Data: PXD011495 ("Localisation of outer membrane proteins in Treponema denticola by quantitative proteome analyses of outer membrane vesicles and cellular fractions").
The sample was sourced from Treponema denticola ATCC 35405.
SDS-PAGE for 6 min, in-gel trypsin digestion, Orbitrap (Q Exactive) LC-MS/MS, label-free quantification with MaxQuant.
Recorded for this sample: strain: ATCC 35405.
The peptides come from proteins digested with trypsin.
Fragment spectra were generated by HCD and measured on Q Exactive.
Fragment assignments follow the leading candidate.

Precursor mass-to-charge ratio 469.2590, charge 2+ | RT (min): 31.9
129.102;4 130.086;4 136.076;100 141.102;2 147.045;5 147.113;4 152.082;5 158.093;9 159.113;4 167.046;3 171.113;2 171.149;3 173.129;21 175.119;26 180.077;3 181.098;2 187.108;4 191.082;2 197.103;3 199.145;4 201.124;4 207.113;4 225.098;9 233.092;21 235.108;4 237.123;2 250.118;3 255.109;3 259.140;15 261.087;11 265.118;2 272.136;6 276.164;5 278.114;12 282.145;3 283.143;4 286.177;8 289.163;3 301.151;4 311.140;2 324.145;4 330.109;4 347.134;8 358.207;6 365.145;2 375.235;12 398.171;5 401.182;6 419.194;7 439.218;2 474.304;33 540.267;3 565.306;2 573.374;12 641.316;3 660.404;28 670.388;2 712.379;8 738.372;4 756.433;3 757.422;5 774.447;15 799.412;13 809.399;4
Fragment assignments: 175.119 = y1, 276.164 = y2, 375.235 = y3, 474.304 = y4, 573.374 = y5, 660.404 = y6, 774.447 = y7, 278.114 = b2, 365.145 = b3, 158.093 = y1-17, 259.140 = y2-17, 358.207 = y3-17, 756.433 = y7-18, 757.422 = y7-17, 261.087 = b2-17, 347.134 = b3-18, 250.118 = a2, 159.113 = int(SV-28), 171.149 = int(VV-28), 187.108 = int(SV), 199.145 = int(VV), 286.177 = int(SVV), 301.151 = int(NSV), 136.076 = Y immonium
Possible identities: {"YNSVVVTR": 0.99}
Chemical formula: C41H68N12O13
Precursor mass error: +0.6 ppm
Cleavages seen: 7 of 7
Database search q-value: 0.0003
Protein: Small ribosomal subunit protein uS7 (rpsG, Q73NV4)
Protein's organism: Treponema denticola
Another precursor seems to contribute: SLPTTYEK, charge 2, m/z 469.75; its peaks: 147.113 = y1, 201.124 = b2, 439.218 = y3, 540.267 = y4, 641.316 = y5, 738.372 = y6